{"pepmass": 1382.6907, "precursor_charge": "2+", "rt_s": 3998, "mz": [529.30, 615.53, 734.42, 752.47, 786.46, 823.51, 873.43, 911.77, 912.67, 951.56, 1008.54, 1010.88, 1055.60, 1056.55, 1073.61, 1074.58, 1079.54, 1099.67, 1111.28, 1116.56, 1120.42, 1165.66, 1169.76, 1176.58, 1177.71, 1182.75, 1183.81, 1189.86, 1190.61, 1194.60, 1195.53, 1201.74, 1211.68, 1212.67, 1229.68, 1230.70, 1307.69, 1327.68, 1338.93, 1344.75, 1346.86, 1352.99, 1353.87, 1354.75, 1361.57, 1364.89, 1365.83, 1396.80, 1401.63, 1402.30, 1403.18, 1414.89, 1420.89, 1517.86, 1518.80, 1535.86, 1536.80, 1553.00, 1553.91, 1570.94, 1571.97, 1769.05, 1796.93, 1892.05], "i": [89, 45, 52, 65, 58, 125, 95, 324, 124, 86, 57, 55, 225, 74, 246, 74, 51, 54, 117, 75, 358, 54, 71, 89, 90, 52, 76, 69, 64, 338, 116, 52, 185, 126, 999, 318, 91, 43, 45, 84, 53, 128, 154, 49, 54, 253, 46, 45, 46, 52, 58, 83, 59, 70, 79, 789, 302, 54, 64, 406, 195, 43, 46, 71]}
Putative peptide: HSWDLLAQGADILDIGGESTRPGAER
Estimated probability: 0.99
Molecular formula: C118H186N36O41
Mass error: +3.3 ppm
Intensity explained: 66%
Bonds covered: 14 of 25
From protein: Dihydropteroate synthase (H641_05205, U1GF95)
Measured neutral mass: 2763.367 Da
Marked peaks:
  529.30 y5
  786.46 y7
  873.43 y8
  1116.56 y11
  1229.68 y12
  1344.75 y13
  1570.94 y15
  1120.42 y22++
  752.47 b6
  823.51 b7
  951.56 b8
  1008.54 b9
  1079.54 b10
  1194.60 b11
  1307.69 b12
  1420.89 b13
  1535.86 b14
  1892.05 b18
  1099.67 y11-NH3
  1211.68 y12-H2O
  1327.68 y13-NH3
  1553.91 y15-NH3
  1796.93 y18-NH3
  1111.28 y22-H2O++
  734.42 b6-H2O
  1176.58 b11-H2O
  1517.86 b14-H2O
  1518.80 b14-NH3
  1177.71 y23++ or b11-NH3
  1195.53 b11 M+1
  1230.70 y12 M+1
  1536.80 b14 M+1
  1571.97 y15 M+1

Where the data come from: Sample source (organism): Cutibacterium granulosum DSM 20700. Digestion was done with trypsin. Recorded with CID fragmentation (instrument: Orbitrap Fusion Lumos). Low-resolution MS/MS; allow 0.5 m/z on fragment masses.